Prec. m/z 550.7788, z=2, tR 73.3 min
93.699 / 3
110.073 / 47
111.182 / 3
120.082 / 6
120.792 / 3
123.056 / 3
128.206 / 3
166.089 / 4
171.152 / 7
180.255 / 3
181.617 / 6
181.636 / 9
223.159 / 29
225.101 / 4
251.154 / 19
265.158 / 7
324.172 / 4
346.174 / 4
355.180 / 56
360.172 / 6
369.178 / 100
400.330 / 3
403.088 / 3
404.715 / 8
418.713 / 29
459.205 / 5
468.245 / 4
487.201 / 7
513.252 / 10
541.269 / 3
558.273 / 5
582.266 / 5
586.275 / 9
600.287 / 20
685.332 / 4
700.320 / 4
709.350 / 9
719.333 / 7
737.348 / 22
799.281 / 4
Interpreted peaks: [(166.09, "y1"), (265.16, "y2"), (251.15, "b2"), (513.25, "b4"), (600.29, "b5"), (737.35, "b6"), (369.18, "b6^2"), (418.71, "b7^2"), (468.25, "b8^2"), (719.33, "b6-18"), (360.17, "b6-18^2"), (223.16, "a2"), (709.35, "a6"), (225.10, "internal-SH"), (324.17, "internal-SHV"), (487.20, "internal-FDSH"), (110.07, "imm H"), (120.08, "imm F")]
Interpretation: HIFDSHVVF - 99%
Calculated monoisotopic mass: 1099.5451 Da
Precursor mass error: -1.8 ppm
Explained intensity: 68%
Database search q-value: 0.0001
Source protein: Coatomer subunit gamma (At4g34450, Q0WW26)
Protein positions: 661-669

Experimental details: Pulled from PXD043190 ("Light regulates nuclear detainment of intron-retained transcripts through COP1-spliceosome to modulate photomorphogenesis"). Sample source (organism): Arabidopsis thaliana. Sample conditions: genotype: DCS1 overexpression (YFP tag); treatment: immunoprecipitation bait DCS1 (YFP tag). Enzymatic digestion was performed using trypsin. The instrument in this experiment was Orbitrap Fusion; ions were fragmented by HCD.